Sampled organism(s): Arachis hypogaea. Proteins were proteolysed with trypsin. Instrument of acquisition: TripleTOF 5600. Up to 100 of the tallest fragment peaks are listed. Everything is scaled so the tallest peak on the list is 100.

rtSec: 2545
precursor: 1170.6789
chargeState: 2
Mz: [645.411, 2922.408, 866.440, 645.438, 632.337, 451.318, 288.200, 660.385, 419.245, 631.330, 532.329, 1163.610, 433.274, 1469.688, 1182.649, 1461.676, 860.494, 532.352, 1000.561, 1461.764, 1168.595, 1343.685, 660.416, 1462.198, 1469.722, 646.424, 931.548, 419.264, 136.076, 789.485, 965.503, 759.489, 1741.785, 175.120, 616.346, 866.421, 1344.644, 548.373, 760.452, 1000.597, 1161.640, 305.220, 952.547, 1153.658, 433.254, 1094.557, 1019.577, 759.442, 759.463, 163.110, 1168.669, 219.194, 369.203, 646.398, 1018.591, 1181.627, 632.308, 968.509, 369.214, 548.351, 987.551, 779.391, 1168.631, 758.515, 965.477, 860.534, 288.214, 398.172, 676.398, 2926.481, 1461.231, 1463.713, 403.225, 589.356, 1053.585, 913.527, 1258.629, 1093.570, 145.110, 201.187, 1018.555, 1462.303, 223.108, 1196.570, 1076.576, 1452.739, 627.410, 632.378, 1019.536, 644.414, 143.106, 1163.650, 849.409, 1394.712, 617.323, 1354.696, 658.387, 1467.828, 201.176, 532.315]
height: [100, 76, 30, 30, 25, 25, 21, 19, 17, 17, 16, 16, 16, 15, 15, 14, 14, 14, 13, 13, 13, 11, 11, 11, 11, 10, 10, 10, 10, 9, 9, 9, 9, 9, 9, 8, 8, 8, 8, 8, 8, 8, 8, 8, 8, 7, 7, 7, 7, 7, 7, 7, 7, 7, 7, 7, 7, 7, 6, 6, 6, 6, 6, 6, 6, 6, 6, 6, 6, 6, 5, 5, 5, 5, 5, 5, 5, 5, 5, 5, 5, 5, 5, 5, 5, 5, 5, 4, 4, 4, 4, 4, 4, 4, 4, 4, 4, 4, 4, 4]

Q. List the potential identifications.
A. (+304.21)-QVGSLYTDWDLLPPK(+304.21)
Assignment confidence: confident, 99%

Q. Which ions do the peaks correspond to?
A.
y1 +K(+304.21): 451.318
y2 +P: 548.373
y3 +P: 645.411
y4 +L: 758.515
b1 +(+304.21)-Q: 433.274
b3 +VG: 589.356
b4 +S: 676.398
b5 +L: 789.485
b6 +Y: 952.547
b7 +T: 1053.585
b8 +D: 1168.631
b9 +W: 1354.696
b10 +D: 1469.722
b4-H2O: 658.387
parent-H2O++: 1161.640
imm. Y: 136.076

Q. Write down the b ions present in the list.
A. b1, b3, b4, b5, b6, b7, b8, b9 and b10.

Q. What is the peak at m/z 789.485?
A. The peak at m/z 789.485 belongs to b5, i.e. the first 5 residues (QVGSL), charge 1+.

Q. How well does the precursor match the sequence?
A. With a calculated m/z of 1170.6566, the error comes to +19.0 ppm.

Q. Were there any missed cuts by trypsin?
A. No, none.